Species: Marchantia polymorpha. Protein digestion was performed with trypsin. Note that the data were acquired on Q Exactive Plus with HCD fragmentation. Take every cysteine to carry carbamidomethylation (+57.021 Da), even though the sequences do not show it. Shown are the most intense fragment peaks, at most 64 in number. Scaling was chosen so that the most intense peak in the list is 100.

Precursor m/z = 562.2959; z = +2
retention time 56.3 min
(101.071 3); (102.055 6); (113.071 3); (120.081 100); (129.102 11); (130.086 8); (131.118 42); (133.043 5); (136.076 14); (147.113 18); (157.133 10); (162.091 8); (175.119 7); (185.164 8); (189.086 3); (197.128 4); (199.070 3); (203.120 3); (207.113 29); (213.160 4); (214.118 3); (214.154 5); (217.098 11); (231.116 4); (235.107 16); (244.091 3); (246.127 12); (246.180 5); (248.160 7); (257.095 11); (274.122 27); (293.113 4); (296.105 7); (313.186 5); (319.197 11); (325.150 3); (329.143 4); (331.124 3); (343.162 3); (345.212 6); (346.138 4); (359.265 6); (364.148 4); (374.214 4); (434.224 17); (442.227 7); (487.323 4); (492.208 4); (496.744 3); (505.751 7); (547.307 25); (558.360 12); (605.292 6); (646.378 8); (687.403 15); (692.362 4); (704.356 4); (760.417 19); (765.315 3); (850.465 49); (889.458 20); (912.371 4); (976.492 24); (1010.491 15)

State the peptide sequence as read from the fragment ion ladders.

Precursor at m/z 562.2959 and 2+, hence neutral mass 1122.577 Da.

Stepping through the y ions from the C-terminus, beginning from water plus a proton (19.018):
y1 147.113: +128.095 = K
y2 246.180: +99.067 = V
y3 359.265: +113.085 = L/I
y4 487.323: +128.058 = Q
y5 558.360: +71.037 = A
y6 687.403: +129.043 = E
y7 850.465: +163.062 = Y
y8 1010.491: +160.026 = C(+57.02)
MH+ - last y ion: 113.09 = L/I

b ladder, starting at 1.007 for a proton, read from the N-terminus:
b2 274.122: +273.115 = a gap that fits C(+57.02) + L/I, or S + W (order open)
b ion 765.315: +491.193 = a gap (residues unknown)
Last b ion to whole peptide (MH+, less water): 340.26 = a gap (residues unknown)

Match = LCYEAQLVK, mass (calc.) = 1122.574 Da. Caveat: nothing in these steps tells L from I.

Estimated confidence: 99%
Ions assigned:
101.071  immonium Q
102.055  immonium E
129.102  y1-H2O+
130.086  y1-NH3+
133.043  immonium C(cam)
136.076  immonium Y
147.113  y1+
246.127  a2+
246.180  y2+
274.122  b2+
313.186  internal-AQL
329.143  internal-EAQ
359.265  y3+
442.227  internal-EAQL
487.323  y4+
492.208  internal-YEAQ
496.744  y8-H2O++
505.751  y8++
558.360  y5+
687.403  y6+
765.315  b6+
850.465  y7+
1010.491  y8+
Likely co-fragmented peptide: FSENVLDATK [z=2] - b2+ 235.107, y2+ 248.160, y3+ 319.197, b3+ 364.148, y4+ 434.224, y5+ 547.307, y6+ 646.378, y7+ 760.417, y8+ 889.458, y9+ 976.492